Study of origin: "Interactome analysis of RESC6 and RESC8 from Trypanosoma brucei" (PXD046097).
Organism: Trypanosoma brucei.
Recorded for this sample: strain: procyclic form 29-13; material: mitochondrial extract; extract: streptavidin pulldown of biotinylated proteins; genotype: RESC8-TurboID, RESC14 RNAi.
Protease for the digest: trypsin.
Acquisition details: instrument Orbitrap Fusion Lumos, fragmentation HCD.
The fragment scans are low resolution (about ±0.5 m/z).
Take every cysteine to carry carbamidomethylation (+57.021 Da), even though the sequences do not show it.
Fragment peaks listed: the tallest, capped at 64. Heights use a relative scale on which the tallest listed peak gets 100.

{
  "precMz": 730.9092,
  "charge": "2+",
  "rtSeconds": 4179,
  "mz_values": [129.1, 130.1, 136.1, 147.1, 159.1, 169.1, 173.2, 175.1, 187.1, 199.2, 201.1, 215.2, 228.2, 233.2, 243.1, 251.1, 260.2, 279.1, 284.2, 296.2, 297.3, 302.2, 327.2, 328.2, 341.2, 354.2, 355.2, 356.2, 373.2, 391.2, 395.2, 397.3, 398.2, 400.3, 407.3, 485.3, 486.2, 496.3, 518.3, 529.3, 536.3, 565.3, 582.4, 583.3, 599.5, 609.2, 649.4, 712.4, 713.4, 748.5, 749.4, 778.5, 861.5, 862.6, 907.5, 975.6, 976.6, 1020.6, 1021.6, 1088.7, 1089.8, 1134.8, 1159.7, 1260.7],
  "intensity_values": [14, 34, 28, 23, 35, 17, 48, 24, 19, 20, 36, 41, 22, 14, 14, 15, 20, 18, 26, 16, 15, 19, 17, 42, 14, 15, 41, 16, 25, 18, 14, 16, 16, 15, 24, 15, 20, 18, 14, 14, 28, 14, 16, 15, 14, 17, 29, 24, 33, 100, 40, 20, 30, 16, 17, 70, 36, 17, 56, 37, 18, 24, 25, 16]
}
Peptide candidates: {"SLTALNLPFISER": "secure"}
PTMs: none; Chemical formula: C66H109N17O20; Monoisotopic mass: 1459.8035 Da; Explained intensity: 44%; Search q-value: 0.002; From protein: Acetyl-CoA carboxylase, putative (Tb08.10K10.720, Q57YR7); Protein positions: 811-823; Order not fixed by the main ion series: S1-L2, P8-I10, S11-E12
Fragment ions:
175.1: y1
391.2: y3
748.5: y6
861.5: y7
975.6: y8
1088.7: y9
1159.7: y10
1260.7: y11
201.1: b2
302.2: b3
486.2: b5
713.4: b7
284.2: b3-H2O
355.2: b4-H2O
582.4: b6-H2O
173.2: a2
373.2: b4 or y3-H2O
749.4: y6 iso1
862.6: y7 iso1
976.6: y8 iso1
1089.8: y9 iso1